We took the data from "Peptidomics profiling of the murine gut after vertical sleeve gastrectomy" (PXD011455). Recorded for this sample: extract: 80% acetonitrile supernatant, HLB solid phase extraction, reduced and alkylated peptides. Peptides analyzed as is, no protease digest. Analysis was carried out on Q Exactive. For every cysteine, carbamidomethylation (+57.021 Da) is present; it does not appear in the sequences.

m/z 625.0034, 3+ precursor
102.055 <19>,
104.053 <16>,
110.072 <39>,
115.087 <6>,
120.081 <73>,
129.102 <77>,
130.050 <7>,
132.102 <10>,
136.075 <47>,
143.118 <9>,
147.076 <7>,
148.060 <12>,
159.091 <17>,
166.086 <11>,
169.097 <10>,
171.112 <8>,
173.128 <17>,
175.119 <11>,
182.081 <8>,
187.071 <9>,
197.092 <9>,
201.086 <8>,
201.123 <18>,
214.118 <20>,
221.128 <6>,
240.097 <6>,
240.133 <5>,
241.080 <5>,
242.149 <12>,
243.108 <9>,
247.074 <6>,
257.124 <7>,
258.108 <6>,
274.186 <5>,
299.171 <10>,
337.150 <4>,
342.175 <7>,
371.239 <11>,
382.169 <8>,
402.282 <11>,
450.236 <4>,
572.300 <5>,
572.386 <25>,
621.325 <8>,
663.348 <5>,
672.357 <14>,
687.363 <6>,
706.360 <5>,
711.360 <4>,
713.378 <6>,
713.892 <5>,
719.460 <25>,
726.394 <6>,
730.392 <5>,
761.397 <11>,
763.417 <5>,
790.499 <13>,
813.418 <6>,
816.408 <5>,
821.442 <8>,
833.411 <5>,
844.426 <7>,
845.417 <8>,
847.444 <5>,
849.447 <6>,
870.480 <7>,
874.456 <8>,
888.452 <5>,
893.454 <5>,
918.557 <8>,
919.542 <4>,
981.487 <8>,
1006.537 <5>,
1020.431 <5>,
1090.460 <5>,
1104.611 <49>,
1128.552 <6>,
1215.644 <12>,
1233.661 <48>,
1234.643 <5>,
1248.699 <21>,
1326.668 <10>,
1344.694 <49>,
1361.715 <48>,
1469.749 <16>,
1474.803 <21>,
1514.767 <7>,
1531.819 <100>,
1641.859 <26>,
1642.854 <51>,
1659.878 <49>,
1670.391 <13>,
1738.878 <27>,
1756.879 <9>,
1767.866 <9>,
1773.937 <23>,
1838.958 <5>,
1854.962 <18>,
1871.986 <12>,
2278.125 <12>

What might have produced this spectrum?
VNQGLQEGEQAFGIKVR [confident]

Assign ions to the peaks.
102.055: immonium E | 120.081: immonium F | 143.118: internal GL-CO | 171.112: internal GL | 175.119: y1 | 187.071: internal EG | 197.092: b2-NH3 | 214.118: b2 | 240.097: internal QE-H2O | 242.149: internal LQ | 243.108: internal NQ | 258.108: internal QE | 274.186: y2 | 299.171: internal QGL | 342.175: b3 | 382.169: b4-NH3 | 402.282: y3 | 572.386: y5 | 672.357: y12-H2O²⁺ | 719.460: y6 | 790.499: y7 | 821.442: y15-H2O²⁺ | 918.557: y8 | 1104.611: y10 | 1215.644: y11-H2O | 1233.661: y11 | 1344.694: y12-NH3 | 1361.715: y12 | 1474.803: y13 | 1531.819: y14 | 1641.859: y15-H2O | 1642.854: y15-NH3 | 1659.878: y15 | 1756.879: y16-NH3 | 1773.937: y16

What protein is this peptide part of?
Adenosine deaminase (Ada, P03958), residues 133 to 149.

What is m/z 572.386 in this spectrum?
m/z: 572.386 | Ion: y5 | Description: the last 5 residues (GIKVR), charge 1+

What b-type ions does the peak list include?
b2 and b3.